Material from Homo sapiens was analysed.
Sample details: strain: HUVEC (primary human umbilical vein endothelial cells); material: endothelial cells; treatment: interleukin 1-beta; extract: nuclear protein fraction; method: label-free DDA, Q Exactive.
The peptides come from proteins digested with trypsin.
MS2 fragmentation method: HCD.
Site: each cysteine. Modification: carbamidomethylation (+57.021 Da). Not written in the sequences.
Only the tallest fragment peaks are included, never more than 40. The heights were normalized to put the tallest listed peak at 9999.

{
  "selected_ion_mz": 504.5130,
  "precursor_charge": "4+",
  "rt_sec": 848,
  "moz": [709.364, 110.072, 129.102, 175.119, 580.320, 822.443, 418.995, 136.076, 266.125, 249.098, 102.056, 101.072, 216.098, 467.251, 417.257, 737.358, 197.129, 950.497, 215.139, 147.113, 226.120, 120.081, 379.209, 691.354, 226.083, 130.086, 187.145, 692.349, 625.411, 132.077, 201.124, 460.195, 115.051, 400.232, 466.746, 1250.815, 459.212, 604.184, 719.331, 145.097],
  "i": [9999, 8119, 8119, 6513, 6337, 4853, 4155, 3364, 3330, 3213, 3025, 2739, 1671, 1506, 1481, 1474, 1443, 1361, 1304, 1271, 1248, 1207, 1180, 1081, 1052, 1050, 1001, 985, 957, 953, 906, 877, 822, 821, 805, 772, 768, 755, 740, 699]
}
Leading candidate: LQHQTELTNQLEYNKR - 0.99
PTMs: none
Mass error: -0.2 ppm
Species: Homo sapiens
Peak labels: immonium Q (101.072); immonium E (102.056); immonium H (110.072); immonium Y (136.076); y(1)+ (175.119); int(LT-CO) (187.145); int(LT-H2O) (197.129); int(LT) (215.139); int(TN) (216.098); int(QH) (266.125); b(3)+ (379.209); y(3)-NH3+ (400.232); y(3)+ (417.257); y(7)-H2O++ (466.746); y(4)+ (580.320); y(5)-H2O+ (691.354); y(5)+ (709.364); b(6)+ (737.358); y(6)+ (822.443); y(7)+ (950.497)